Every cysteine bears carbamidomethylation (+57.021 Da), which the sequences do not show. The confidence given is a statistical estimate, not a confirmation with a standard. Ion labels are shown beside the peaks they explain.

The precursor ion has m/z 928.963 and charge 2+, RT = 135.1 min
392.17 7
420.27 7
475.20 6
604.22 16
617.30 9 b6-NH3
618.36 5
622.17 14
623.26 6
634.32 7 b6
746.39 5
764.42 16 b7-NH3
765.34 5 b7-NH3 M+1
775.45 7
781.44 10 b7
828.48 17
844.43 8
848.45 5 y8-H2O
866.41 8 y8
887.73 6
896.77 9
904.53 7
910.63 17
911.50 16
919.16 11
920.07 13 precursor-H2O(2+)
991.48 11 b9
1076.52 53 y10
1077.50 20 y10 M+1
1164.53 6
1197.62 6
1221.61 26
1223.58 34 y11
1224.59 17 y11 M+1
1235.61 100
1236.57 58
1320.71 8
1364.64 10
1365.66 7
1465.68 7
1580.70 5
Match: GVYSNIFPLGDATEFAR (0.90)
Modifications: none
Molecular formula: C85H125N21O26
Monoisotopic mass: 1855.9105 Da
Matched intensity: 35%
Observed mass: 1855.911 Da

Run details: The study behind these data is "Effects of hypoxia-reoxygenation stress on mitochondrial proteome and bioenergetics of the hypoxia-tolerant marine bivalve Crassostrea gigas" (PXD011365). Sample species: Magallana gigas. Peptides were produced with trypsin as the protease. The fragmentation method was CID. Fragments were measured at unit resolution, so match them within 0.5 m/z.